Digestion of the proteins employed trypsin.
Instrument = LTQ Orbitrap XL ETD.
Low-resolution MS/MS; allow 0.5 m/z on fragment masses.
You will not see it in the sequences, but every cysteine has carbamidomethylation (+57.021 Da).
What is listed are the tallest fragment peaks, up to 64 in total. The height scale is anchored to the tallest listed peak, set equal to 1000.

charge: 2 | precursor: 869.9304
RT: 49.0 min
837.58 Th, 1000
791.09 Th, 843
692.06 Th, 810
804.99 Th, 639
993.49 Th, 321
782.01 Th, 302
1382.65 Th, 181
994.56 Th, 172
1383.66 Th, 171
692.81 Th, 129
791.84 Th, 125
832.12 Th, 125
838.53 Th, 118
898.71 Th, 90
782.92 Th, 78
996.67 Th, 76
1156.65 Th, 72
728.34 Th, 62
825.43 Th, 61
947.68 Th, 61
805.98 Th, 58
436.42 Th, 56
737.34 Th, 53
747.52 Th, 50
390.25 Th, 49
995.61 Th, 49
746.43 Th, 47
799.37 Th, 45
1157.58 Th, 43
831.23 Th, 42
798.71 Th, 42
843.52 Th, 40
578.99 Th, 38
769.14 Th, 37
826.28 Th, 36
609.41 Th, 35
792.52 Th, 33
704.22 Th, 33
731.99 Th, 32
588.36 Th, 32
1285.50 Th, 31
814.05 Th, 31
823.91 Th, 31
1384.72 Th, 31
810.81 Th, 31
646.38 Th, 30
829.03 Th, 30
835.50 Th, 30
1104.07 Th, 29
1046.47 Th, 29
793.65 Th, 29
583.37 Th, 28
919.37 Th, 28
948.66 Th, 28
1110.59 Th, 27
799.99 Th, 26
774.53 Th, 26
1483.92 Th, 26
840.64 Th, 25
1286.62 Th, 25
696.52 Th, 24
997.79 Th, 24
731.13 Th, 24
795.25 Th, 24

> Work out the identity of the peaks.
| m/z | ion |
|---|---|
| 583.37 | b6 |
| 609.41 | y5 |
| 692.06 | y12^2 |
| 728.34 | b7-H2O |
| 746.43 | b7 |
| 782.01 | y14-H2O^2 |
| 791.09 | y14^2 |
| 825.43 | b8-H2O |
| 826.28 | b8-H2O isotope |
| 843.52 | b8 |
| 993.49 | y9 |
| 994.56 | y9 isotope |
| 1156.65 | y10 |
| 1157.58 | y10 isotope |
| 1285.50 | y11 |
| 1286.62 | y11 isotope |
| 1382.65 | y12 |
| 1383.66 | y12 isotope |

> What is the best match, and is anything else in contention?
SAPTPEYPSTVYEIGK
How sure: near certain, 99%

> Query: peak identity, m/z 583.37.
m/z 583.37 corresponds to b6, i.e. the first 6 residues (SAPTPE), charge 1+.

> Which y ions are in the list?
y5, y9, y10, y11, y12 and y14.